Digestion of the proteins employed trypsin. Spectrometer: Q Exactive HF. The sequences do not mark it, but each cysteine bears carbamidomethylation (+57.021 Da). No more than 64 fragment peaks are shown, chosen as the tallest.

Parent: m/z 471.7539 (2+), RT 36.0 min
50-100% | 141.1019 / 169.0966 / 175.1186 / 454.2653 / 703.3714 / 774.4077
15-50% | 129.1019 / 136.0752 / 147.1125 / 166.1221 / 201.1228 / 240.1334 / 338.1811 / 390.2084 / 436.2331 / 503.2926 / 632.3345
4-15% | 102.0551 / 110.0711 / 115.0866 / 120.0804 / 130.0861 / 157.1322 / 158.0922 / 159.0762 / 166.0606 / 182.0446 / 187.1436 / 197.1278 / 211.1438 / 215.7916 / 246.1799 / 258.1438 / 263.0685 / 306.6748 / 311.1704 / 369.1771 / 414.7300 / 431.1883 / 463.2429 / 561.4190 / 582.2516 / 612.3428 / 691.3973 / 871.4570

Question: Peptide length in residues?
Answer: 9 amino acid residues.

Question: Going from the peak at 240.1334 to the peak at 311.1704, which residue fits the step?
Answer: gap=71.0370; residue=alanine (A); residue mass=71.0371

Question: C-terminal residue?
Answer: Arginine, written R.

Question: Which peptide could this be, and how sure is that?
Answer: APAAELTNR
Reliability: high
Lower-ranked matches: none

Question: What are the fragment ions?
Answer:
774.4077 → y7
703.3714 → y6
175.1186 → y1
141.1019 → a2
169.0966 → b2
436.2331 → y8++
503.2926 → y4
632.3345 → y5
240.1334 → b3
390.2084 → y3
158.0922 → y1-NH3
102.0551 → immonium E
369.1771 → PAAE internal
311.1704 → b4
871.4570 → y8
463.2429 → precursor-NH3++

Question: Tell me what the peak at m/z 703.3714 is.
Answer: The peak at m/z 703.3714 is the ion y6, which here means the last 6 residues (AELTNR), charge 1+.

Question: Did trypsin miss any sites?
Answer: None were missed.

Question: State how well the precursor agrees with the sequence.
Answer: +0.2 ppm, based on a calculated m/z of 471.7538.